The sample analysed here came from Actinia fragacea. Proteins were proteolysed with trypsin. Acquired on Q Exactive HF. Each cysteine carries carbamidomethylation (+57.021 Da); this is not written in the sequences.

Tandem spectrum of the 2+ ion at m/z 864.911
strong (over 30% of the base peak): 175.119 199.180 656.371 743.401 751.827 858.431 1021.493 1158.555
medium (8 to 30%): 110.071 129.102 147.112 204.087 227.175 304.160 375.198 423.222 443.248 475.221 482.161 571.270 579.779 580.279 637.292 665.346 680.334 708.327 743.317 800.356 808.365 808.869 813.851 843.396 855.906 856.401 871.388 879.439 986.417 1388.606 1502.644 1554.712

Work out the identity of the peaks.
{"175.119": "y1 +R", "304.160": "y2 +E", "375.198": "y3 +A", "656.371": "y6 +PAI", "743.401": "y7 +S", "858.431": "y8 +D", "1021.493": "y9 +Y", "1158.555": "y10 +H", "579.779": "y10++", "637.292": "y11++ +D", "1388.606": "y12 +D", "1502.644": "y13 +N", "751.827": "y13++", "808.365": "y14++ +I", "227.175": "b2 +LI", "571.270": "b5 +NDD", "708.327": "b6 +H", "871.388": "b7 +Y", "986.417": "b8 +D", "1554.712": "b14", "743.317": "y13-NH3++", "199.180": "a2", "680.334": "a6", "843.396": "a7", "855.906": "p-H2O++", "856.401": "p-NH3++", "482.161": "internal-NDDH", "110.071": "Imm-H", "580.279": "y10++ 13C", "808.869": "y14++ 13C"}

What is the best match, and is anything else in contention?
LINDDHYDSPAIAER
Match confidence: high

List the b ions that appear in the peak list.
b2, b5, b6, b7, b8 and b14.

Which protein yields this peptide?
Spectrin alpha chain, non-erythrocytic 1-like (LOC116308157, A0A6P8J9G7, Actinia tenebrosa), residues 1457 to 1471.